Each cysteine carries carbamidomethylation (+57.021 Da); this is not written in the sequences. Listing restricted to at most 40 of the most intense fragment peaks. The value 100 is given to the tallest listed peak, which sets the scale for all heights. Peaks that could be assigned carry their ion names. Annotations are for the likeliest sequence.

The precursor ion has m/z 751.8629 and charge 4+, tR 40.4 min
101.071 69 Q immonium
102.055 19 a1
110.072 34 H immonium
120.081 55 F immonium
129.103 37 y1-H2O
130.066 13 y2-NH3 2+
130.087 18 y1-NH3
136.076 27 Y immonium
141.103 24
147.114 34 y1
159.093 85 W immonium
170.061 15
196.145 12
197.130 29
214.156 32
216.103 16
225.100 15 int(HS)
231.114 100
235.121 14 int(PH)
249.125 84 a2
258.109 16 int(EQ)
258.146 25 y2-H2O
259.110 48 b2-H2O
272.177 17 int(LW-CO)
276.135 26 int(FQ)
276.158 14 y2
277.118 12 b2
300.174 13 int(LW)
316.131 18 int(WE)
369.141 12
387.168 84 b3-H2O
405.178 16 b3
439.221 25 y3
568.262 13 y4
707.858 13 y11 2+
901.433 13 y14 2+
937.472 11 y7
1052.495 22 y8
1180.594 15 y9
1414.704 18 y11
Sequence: EFQLWEEQLHSYPHKDQLQEYEK, 99%
Elemental formula: C137H194N34O43 | Calculated mass: 3003.4039 Da | Mass error: +6.2 ppm | Share of listed intensity explained: 79% | From protein: YLP motif-containing protein 1 (YLPM1, P49750) | Organism: Homo sapiens | Measured neutral mass: 3003.422 Da | Residues whose order the peaks leave open: E1-F2, L4-L9, H10-Y12, P13-H14, Q17-Q19

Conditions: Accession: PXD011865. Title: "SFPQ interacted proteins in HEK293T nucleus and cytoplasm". The sample is from Homo sapiens. The sample: strain: HEK293T; material: nuclear fraction; extract: anti-SFPQ immunoprecipitation. Digestion enzyme: trypsin. Precursors were fragmented using HCD; instrument: LTQ Orbitrap Elite.